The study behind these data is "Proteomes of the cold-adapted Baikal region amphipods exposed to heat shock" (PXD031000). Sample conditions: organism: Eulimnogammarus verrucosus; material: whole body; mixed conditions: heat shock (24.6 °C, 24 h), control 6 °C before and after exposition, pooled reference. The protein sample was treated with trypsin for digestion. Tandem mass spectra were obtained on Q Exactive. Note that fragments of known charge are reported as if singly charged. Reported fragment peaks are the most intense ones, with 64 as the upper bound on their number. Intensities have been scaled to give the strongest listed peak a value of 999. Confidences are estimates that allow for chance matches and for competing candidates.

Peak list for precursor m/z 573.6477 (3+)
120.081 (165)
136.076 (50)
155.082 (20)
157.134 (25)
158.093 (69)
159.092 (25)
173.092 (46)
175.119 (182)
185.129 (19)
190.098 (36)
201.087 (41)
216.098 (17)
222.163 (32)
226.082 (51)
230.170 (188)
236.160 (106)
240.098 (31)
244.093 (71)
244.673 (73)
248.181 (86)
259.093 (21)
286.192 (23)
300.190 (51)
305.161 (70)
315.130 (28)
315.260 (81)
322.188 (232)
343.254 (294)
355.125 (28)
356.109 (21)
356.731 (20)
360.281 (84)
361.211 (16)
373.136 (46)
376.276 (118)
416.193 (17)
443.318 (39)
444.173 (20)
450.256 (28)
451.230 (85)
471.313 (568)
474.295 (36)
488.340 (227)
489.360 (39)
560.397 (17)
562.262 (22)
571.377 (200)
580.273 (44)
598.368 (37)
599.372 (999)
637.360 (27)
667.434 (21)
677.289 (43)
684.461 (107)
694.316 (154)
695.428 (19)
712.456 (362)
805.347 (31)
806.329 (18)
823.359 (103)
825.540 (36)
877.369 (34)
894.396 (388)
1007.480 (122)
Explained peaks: {"120.081": "imm. F", "157.134": "internal IA-CO", "158.093": "y1-NH3", "173.092": "internal AE-CO", "175.119": "y1", "185.129": "internal IA", "201.087": "internal AE", "216.098": "internal EN-CO", "226.082": "internal EN-H2O", "230.170": "whole tag", "244.093": "internal EN", "259.093": "internal EE", "305.161": "y2-NH3", "315.130": "internal AEN", "315.260": "a1", "322.188": "y2", "343.254": "b1", "355.125": "internal ENE-H2O", "373.136": "internal ENE", "443.318": "a2", "444.173": "internal AENE", "451.230": "y3", "471.313": "b2", "562.262": "y4-H2O", "571.377": "a3", "580.273": "y4", "599.372": "b3", "677.289": "y5-NH3", "684.461": "a4", "694.316": "y5", "695.428": "b4-NH3", "712.456": "b4", "805.347": "y6-H2O", "806.329": "y6-NH3", "823.359": "y6", "825.540": "b5", "877.369": "y7-NH3", "894.396": "y7", "1007.480": "y8"}
Best match: (tmt)-LQQLIAENEEFR [99%]
Chemical formula: C73[13C]4H124N19[15N]O24
Calculated monoisotopic mass: 1717.9202 Da
Precursor mass error: +0.6 ppm
Explained intensity: 80%
Cleavages seen: 11 of 11
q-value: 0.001
Neutral mass: 1717.921 Da
Order not shown by the fragments: none